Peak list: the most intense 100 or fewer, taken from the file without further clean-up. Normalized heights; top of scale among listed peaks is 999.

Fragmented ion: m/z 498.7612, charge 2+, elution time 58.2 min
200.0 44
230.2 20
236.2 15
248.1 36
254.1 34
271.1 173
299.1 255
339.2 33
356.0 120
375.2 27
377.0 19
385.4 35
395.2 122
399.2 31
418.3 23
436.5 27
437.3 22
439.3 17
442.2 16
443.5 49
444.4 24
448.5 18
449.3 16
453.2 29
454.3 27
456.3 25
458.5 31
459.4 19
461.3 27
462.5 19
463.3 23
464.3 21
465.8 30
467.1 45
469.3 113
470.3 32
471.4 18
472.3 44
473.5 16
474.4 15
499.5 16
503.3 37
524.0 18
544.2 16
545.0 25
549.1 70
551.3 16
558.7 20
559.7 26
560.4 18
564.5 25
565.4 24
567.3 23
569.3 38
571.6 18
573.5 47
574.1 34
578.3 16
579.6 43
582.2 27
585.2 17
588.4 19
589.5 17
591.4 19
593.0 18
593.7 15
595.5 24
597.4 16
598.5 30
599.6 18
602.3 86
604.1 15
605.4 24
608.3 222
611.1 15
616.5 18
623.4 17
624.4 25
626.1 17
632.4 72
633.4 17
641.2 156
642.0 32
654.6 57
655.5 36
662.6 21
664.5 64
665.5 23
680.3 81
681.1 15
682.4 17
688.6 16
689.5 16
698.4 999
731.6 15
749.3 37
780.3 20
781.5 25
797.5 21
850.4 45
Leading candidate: [Formyl]-GNVGFVFTK - high, 90%
Elemental formula: C47H69N11O13
Precursor error: +0.2 ppm
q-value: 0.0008
Stretches of unproven order: G1-N2
Annotated peaks: b2 200.0, y2 248.1, a3 271.1, b3 299.1, b4-NH3 339.2, b4 356.0, y3 395.2, b5 503.3, b6 602.3, y5 641.2, y6-H2O 680.3, y6 698.4, b7 749.3, y7 797.5, b8 850.4

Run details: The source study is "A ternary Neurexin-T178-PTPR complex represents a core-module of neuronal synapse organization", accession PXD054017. Species listed for the study: Mus musculus and Rattus norvegicus. Brain or neuron membrane fractions solubilized in CL-91, affinity-purified, run briefly on SDS-PAGE, lanes cut in two sections, in-gel trypsin digest; nanoLC C18, acetic acid/acetonitrile gradient, Orbitrap Elite (CID top10) or Q Exactive HF-X (HCD top25), positive mode. Sample details: material: brain membrane fraction; treatment: affinity purification with anti-GBRG2; method: Orbitrap Elite, CID top10. Cleavage enzyme: trypsin. Fragmentation: CID. Fragment masses are of low resolution, good to about 0.5 m/z.